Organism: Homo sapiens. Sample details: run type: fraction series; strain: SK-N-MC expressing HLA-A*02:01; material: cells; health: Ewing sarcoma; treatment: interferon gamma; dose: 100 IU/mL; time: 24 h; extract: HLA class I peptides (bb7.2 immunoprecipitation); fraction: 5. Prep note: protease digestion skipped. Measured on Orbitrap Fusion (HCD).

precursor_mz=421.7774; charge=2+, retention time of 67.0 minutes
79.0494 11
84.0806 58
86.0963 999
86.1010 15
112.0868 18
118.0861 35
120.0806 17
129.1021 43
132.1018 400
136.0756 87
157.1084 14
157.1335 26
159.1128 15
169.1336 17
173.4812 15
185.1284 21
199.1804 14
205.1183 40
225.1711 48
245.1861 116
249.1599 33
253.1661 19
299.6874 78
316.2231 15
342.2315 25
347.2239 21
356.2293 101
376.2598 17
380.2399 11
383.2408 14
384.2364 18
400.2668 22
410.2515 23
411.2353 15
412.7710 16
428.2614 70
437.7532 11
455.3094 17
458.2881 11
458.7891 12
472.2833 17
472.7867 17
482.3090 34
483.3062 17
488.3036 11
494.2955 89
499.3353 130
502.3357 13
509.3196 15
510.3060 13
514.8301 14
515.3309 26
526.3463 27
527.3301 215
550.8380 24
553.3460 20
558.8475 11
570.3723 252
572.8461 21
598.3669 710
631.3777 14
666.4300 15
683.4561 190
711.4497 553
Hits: {"RLGTVALL": "fairly high"}
Modifications: none | Formula: C38H71N11O10 | Error: +2.0 ppm | Matched intensity: 81% | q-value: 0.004 | Protein: Required for excision 1-B domain-containing protein (REX1BD, Q96EN9) | Location: 148-155 | Taxon: Homo sapiens
Assigned peaks:
86.0963	Imm-L/I
112.0868	Imm-R-NH3
132.1018	y1
157.1335	internal AL-CO
185.1284	internal AL
245.1861	y2
253.1661	b2-NH3
299.6874	b6(2+)
316.2231	y3
347.2239	b7-H2O(2+)
356.2293	b7(2+)
400.2668	a4
410.2515	b4-H2O
411.2353	b4-NH3
412.7710	precursor-H2O(2+)
428.2614	b4
499.3353	a5
509.3196	b5-H2O
510.3060	b5-NH3
527.3301	b5
570.3723	a6
598.3669	b6
683.4561	a7
711.4497	b7